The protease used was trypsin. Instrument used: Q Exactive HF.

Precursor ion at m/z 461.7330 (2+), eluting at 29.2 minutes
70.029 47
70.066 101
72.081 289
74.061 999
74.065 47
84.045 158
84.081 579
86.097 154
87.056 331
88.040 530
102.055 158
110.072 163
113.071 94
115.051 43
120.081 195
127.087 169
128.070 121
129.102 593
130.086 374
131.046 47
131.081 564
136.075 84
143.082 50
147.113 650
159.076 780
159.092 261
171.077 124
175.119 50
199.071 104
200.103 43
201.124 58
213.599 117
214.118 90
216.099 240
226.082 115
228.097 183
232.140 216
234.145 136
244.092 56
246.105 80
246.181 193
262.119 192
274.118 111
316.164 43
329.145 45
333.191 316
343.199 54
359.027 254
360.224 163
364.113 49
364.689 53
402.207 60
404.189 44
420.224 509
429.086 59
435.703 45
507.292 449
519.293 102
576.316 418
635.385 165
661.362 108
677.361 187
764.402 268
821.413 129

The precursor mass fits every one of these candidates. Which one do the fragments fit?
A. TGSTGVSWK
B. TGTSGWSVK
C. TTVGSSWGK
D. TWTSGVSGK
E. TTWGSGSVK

Candidate A: TGSTGVSWK. The b and y ions that match come to 10 for A, 7 for B, 2 for C, 2 for D and 3 for E.

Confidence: fairly confident, 90%
Ions assigned: 74.061 (a1), 159.076 (b2), 147.113 (y1), 129.102 (y1-H2O), 84.081 (K-NH3 immonium), 131.081 (a2), 420.224 (y3), 576.316 (y5), 130.086 (y1-NH3), 333.191 (y2), 72.081 (V immonium), 764.402 (y7), 159.092 (W immonium), 677.361 (y6), 228.097 (b3-H2O), 821.413 (y8), 274.118 (int SW), 519.293 (y4), 246.105 (b3), 329.145 (b4-H2O), 316.164 (y2-NH3)